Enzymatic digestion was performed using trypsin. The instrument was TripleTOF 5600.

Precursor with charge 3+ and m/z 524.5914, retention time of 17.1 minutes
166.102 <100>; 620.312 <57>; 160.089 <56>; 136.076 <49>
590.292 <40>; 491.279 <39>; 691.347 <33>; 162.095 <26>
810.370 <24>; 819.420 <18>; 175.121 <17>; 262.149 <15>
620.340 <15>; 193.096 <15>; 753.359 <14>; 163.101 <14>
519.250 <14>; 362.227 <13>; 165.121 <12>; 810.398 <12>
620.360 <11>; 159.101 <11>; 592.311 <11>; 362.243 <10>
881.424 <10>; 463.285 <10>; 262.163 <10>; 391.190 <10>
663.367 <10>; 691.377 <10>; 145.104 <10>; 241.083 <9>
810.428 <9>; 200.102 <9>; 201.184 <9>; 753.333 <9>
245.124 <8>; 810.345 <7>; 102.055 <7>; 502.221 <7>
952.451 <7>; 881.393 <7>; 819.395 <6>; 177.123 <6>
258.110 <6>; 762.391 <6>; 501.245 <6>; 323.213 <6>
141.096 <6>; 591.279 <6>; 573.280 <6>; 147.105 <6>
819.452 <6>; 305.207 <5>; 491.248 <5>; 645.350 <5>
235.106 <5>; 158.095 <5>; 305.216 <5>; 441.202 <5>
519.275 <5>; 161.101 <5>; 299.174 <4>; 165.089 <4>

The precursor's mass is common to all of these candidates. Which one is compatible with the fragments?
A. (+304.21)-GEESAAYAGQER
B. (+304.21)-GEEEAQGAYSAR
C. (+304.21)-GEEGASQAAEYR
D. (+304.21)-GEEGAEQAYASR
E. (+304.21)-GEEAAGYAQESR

E. In terms of matched b and y ions, the counts are 5 for A, 4 for B, 4 for C, 5 for D and 15 for E.

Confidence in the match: 99%
What each peak is: {"immonium E": 102.06, "immonium Y": 136.08, "y1-17": 158.10, "y1": 175.12, "int. AQ": 200.10, "int. YA": 235.11, "y2-17": 245.12, "int. QE": 258.11, "y2": 262.15, "y3": 391.19, "y8^2": 441.20, "a2": 463.29, "b2": 491.28, "y4-18": 501.25, "y4-17": 502.22, "y4": 519.25, "y5": 590.29, "b3": 620.31, "b4": 691.35, "y6": 753.36, "b5": 762.39, "y7": 810.37, "b6": 819.42, "y8": 881.42, "y9": 952.45}